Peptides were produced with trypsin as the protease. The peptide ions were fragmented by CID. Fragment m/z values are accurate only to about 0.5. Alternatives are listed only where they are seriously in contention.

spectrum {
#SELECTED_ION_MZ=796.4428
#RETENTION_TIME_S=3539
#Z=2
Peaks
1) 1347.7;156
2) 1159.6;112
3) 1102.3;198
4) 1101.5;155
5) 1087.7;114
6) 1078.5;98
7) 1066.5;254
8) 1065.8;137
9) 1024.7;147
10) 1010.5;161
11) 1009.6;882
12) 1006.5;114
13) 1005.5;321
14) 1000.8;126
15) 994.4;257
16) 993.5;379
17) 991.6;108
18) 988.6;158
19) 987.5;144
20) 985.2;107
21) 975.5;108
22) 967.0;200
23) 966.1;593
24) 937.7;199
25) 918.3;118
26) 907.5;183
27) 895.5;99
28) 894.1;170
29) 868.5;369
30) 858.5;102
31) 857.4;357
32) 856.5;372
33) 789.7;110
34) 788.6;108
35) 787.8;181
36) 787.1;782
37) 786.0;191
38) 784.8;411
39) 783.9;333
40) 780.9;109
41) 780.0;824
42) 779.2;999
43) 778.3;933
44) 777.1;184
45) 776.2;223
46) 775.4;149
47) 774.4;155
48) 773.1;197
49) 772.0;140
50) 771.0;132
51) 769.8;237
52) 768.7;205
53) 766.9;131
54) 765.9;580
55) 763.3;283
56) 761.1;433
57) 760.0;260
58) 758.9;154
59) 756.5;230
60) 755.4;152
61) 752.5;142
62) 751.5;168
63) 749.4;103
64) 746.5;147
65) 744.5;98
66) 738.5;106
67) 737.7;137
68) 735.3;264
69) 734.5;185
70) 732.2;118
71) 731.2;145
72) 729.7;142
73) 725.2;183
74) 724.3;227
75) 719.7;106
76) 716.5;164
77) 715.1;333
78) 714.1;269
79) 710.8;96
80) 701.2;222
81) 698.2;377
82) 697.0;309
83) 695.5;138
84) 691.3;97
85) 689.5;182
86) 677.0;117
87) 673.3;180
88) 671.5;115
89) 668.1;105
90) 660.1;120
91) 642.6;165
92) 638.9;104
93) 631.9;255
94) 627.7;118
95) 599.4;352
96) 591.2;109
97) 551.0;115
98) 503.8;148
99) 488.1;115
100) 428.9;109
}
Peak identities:
y5: 599.4
y13²⁺: 689.5
y6: 698.2
b7: 724.3
b8-H2O: 763.3
precursor-H2O²⁺: 787.1
y8: 868.5
b10-H2O: 975.5
b10: 993.5
b10 13C: 994.4
y9: 1005.5
y9 13C: 1006.5
Candidate peptides:
- TLDSGIHGLVPLVDR - probable
Mods: none
Elemental formula: C70H118N20O22
Calculated monoisotopic mass: 1590.8730 Da
Precursor mass error: -1.2 ppm
Share of listed intensity explained: 17%
Backbone bonds with an ion: 5 of 14